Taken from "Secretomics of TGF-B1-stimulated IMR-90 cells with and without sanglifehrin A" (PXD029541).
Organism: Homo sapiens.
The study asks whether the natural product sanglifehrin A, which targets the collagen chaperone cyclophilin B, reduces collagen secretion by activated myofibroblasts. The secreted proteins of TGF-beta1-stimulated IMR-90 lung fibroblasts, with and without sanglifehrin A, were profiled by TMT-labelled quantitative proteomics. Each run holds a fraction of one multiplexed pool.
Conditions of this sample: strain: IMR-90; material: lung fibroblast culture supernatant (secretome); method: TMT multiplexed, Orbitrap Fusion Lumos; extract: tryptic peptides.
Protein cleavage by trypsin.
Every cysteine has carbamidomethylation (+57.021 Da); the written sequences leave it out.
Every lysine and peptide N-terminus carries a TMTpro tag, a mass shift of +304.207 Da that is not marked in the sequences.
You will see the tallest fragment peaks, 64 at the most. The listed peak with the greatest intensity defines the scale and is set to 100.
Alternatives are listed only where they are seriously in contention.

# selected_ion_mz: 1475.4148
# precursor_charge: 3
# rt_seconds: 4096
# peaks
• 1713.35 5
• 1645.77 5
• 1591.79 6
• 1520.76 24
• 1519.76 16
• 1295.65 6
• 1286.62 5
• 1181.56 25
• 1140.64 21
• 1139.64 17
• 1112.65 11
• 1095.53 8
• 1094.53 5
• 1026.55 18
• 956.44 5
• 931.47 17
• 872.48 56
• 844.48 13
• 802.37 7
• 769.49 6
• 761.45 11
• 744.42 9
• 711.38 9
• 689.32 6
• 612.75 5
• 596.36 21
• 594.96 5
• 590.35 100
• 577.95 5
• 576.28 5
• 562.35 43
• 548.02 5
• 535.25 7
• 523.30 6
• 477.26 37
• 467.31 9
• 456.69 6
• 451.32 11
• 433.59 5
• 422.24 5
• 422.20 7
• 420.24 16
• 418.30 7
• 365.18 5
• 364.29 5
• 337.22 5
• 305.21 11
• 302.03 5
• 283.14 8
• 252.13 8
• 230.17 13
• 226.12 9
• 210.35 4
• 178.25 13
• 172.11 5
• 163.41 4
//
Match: none found
Neutral mass: 4423.223 Da